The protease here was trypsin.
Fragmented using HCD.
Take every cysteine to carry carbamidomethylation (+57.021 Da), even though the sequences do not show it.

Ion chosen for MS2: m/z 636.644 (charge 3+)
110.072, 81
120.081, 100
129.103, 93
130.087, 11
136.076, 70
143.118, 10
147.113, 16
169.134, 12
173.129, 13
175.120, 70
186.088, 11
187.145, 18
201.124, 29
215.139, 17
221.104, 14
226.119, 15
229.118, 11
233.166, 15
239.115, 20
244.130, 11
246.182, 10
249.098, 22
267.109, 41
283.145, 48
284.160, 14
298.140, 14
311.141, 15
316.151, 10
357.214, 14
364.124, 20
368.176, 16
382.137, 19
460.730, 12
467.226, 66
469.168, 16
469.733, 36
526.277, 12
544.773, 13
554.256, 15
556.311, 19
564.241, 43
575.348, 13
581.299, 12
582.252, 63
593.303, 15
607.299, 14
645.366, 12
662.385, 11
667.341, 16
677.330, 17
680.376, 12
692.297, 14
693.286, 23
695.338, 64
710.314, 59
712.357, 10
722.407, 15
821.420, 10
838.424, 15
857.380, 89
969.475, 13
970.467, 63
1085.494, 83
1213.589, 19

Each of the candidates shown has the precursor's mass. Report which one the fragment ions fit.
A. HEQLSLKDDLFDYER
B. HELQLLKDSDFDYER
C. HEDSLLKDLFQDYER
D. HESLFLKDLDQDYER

C fits best.

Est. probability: 0.99
Explained peaks:
110.072  immonium H
120.081  immonium F
136.076  immonium Y
173.129  int. SL-CO
175.120  y1
201.124  int. SL
229.118  int. DL
239.115  a2
244.130  int. KD
249.098  b2-H2O
267.109  b2
298.140  int. DSL-H2O
316.151  int. DSL
357.214  int. LKD
364.124  b3-H2O
382.137  b3
460.730  b8-H2O^2
467.226  y3
469.168  b4
469.733  b8^2
526.277  b9^2
554.256  a5
564.241  b5-H2O
582.252  b5
607.299  y9^2
667.341  a6
677.330  b6-H2O
692.297  y5-H2O
693.286  y5-NH3
695.338  b6
710.314  y5
821.420  y13^2
857.380  y6
970.467  y7
1085.494  y8
1213.589  y9